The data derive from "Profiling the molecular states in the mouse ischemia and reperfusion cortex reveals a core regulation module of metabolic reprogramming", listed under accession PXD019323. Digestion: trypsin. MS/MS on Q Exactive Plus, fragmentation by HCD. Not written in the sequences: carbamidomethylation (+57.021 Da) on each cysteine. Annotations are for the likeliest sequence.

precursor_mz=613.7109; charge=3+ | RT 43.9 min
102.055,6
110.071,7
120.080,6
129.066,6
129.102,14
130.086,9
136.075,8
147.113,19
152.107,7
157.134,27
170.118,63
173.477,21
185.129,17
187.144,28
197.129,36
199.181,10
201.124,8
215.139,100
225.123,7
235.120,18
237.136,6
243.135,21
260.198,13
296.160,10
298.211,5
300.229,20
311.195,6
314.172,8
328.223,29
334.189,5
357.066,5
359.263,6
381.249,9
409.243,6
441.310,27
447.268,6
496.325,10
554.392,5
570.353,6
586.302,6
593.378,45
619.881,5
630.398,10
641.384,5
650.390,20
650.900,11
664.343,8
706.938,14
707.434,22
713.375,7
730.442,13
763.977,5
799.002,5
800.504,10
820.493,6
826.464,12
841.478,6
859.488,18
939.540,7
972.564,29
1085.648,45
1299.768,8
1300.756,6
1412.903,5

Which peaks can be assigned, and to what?
y1 +K (147.11); y2 +L (260.20); y3 +V (359.26); y4 +H (496.33); y5 +P (593.38); y6 +H (730.44); y7 +E (859.49); y8 +I (972.56); y9 +L (1085.65); y10 +K[hydroxyisobutyryl] (1299.77); y10++ (650.39); y11++ +L (706.94); y13++ +AI (799.00); b2 +EI (243.14); b3 +A (314.17); y1-H2O (129.10); y1-NH3 (130.09); y7-H2O (841.48); y10-H2O++ (641.38); b2-H2O (225.12); b3-H2O (296.16); b4-H2O (409.24); a1 (102.06); a2 (215.14); int(IA-CO) (157.13); int(IA) (185.13); int(HP) (235.12); int(HV) (237.14); int(IAI) (298.21); int(LK[hydroxyisobutyryl]-CO) (300.23); int(LK[hydroxyisobutyryl]) (328.22); int(PHV) (334.19); int(ILK[hydroxyisobutyryl]) (441.31); int(ILK[hydroxyisobutyryl]L) (554.39); int(K[hydroxyisobutyryl]LIE) (570.35); imm. H (110.07); y11++ isotope (707.43)

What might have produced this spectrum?
EIAILK[hydroxyisobutyryl]LIEHPHVLK
ID confidence: very likely